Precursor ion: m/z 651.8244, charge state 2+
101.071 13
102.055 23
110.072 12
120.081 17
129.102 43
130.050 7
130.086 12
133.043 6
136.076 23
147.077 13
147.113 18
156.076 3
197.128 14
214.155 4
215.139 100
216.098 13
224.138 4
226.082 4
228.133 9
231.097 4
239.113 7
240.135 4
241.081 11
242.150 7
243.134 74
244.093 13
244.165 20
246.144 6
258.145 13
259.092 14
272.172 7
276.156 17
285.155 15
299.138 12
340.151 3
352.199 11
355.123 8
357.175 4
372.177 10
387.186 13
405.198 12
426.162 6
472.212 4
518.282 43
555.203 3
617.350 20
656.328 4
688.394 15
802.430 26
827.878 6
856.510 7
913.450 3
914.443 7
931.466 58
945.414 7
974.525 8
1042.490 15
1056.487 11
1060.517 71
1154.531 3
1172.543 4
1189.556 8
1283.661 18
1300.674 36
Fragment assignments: y1 +K = 147.113, y2 +E = 276.156, y3 +E = 405.198, y4 +L = 518.282, y5 +V = 617.350, y6 +A = 688.394, y7 +N = 802.430, y8 +E = 931.466, y9 +E = 1060.517, y10 +E = 1189.556, b2 +LE = 243.134, b3 +E = 372.177, y1-H2O = 129.102, y1-NH3 = 130.086, y2-H2O = 258.145, y3-H2O = 387.186, y8-NH3 = 914.443, y10-NH3 = 1172.543, a2 = 215.139, internal-EN-CO = 216.098, internal-EN-H2O = 226.082, internal-EE-CO = 231.097, internal-EE-H2O = 241.081, internal-EN = 244.093, internal-EE = 259.092, internal-NAV = 285.155, E immonium = 102.055
First choice: LEEENAVLEEK (prob. 99%)
PTMs: none | Monoisotopic mass: 1301.6351 Da | Precursor mass error: -0.6 ppm | Intensity explained: 66% | Protein match: Uncharacterized protein (NEMVEDRAFT_v1g42342, A7SJS7) | Location: 19-29 | Precursor neutral mass: 1301.634 Da | Order not fixed by the main ion series: none

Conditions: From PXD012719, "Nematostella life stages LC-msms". The sample under study is from Nematostella vectensis. Digest: trypsin. The measurements were made on Q Exactive. The peak lists were processed by MaxQuant, which moves fragments of known charge to their 1+ m/z.